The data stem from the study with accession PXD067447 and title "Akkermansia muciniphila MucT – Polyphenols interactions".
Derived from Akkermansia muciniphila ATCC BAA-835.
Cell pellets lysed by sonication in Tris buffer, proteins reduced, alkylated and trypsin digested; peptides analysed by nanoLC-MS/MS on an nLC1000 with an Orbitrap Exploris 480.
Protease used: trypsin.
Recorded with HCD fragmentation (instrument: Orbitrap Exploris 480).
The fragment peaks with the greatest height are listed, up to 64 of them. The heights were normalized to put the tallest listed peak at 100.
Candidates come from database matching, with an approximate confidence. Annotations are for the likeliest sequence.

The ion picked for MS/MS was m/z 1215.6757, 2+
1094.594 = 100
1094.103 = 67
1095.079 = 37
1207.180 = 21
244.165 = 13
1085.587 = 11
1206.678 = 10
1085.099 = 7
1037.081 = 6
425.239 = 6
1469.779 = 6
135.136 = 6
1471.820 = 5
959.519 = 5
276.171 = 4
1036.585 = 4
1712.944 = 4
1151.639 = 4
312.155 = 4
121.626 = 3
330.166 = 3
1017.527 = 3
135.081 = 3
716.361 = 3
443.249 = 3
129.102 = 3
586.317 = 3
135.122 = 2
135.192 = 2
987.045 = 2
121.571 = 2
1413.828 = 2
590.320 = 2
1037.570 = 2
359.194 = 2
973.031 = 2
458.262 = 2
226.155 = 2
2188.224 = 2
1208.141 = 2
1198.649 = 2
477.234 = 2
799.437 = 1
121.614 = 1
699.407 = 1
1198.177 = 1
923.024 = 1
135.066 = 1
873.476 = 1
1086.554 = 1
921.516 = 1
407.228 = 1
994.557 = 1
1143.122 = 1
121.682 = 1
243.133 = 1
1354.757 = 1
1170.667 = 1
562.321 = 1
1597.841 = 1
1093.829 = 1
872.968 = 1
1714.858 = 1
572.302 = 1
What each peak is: 244.165: y2, 359.194: y3, 458.262: y4, 586.317: y5, 699.407: y6, 959.519: y8, 1413.828: y12, 1712.944: y15, 994.557: y17^2+, 2188.224: y19, 1094.594: y19^2+, 243.133: b2, 330.166: b3, 443.249: b4, 590.320: b5, 1017.527: b9, 1471.820: b13, 923.024: b16^2+, 987.045: b17^2+, 1036.585: b18^2+, 1094.103: b19^2+, 129.102: y1-H2O, 226.155: y2-H2O, 799.437: y14-H2O^2+, 312.155: b3-H2O, 425.239: b4-H2O, 572.302: b5-H2O, 1085.099: b19-H2O^2+, 1085.587: b19-NH3^2+, 562.321: a5, 1206.678: parent-H2O^2+, 1207.180: parent-NH3^2+, 276.171: FK internal, 716.361: PYIQVD internal, 1037.081: b18^2+ M+1
Top candidate: EISIFKPSDRIGKPYIQVDPK - 99%
Modifications: none; Chemical formula: C112H180N28O32; Calculated mass: 2429.3318 Da; Mass error: +2.1 ppm; Matched intensity: 77%; Cleavages seen: 12 of 20; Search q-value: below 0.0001; Taxon: Akkermansia muciniphila; Residues the ladder does not order: E1-I2, P7-D9, R10-K13, P14-Y15, P20-K21